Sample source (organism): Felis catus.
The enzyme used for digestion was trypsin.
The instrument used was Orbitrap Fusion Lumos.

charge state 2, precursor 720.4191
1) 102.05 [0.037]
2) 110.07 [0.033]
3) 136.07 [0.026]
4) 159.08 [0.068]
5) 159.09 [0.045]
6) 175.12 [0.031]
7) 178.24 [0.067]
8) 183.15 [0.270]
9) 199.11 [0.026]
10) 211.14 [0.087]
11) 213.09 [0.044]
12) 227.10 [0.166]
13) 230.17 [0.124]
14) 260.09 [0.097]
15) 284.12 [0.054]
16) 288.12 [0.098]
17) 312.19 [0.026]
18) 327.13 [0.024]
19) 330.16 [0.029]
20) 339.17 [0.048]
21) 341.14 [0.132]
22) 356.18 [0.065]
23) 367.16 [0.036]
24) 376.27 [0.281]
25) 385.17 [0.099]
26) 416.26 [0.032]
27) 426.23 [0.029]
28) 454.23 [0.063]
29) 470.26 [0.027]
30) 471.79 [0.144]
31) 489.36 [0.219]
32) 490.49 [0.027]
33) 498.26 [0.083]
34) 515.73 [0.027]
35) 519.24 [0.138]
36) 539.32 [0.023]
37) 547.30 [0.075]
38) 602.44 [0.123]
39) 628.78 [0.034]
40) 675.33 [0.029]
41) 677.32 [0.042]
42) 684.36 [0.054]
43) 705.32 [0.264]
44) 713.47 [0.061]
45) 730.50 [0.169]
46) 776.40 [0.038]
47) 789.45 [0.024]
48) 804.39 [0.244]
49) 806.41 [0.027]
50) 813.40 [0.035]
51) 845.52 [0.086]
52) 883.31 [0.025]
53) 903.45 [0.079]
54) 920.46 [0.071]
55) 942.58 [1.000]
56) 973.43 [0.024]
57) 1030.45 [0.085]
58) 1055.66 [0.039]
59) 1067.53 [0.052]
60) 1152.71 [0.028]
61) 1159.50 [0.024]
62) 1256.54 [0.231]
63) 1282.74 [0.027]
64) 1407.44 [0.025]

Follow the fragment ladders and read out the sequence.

Precursor m/z = 720.4191, charge = 2+, neutral mass = 1438.824 Da.

y ions: C-terminus first, starting mass water plus a proton (19.018):
y1 376.27: +357.25 = K(+229.16)
y2 489.36: +113.09 = L/I
y3 602.44: +113.08 = L/I
y4 730.50: +128.06 = Q
y5 845.52: +115.02 = D
y6 942.58: +97.06 = P
y7 1055.66: +113.08 = L/I
y8 1152.71: +97.05 = P
What is left from the last y ion to MH+: 287.12 = maybe T + W; order not shown

In the b series, reading runs from the N-terminus and begins at a proton (1.007):
b2 159.08: +158.07 = maybe A + S, or G + T; order not shown
b3 288.12: +129.04 = E
b4 385.17: +97.05 = P
b5 498.26: +113.09 = L/I

So far the sequence reads [158.07]EPLPDQLLK[TMT6plex], with masses in place of the unread parts. L is written for L/I.

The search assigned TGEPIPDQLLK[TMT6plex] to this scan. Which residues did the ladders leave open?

- TG: calculated 158.069, observed 158.07
Whole peptide: calculated 1438.823 Da, measured 1438.824.

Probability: 99%
Assigned peaks: 376.27 -> y1 +K[TMT6plex]; 489.36 -> y2 +L; 602.44 -> y3 +L; 730.50 -> y4 +Q; 845.52 -> y5 +D; 942.58 -> y6 +P; 471.79 -> y6^2; 1055.66 -> y7 +I; 1152.71 -> y8 +P; 159.08 -> b2 +TG; 288.12 -> b3 +E; 385.17 -> b4 +P; 498.26 -> b5 +I; 713.47 -> y4-NH3; 367.16 -> b4-H2O; 470.26 -> a5; 183.15 -> internal PI-CO; 199.11 -> internal EP-CO; 211.14 -> internal PI; 213.09 -> internal PD; 227.10 -> internal EP; 284.12 -> internal GEP; 341.14 -> internal PDQ; 454.23 -> internal IPDQ; 102.05 -> imm. E; 230.17 -> cleaved tag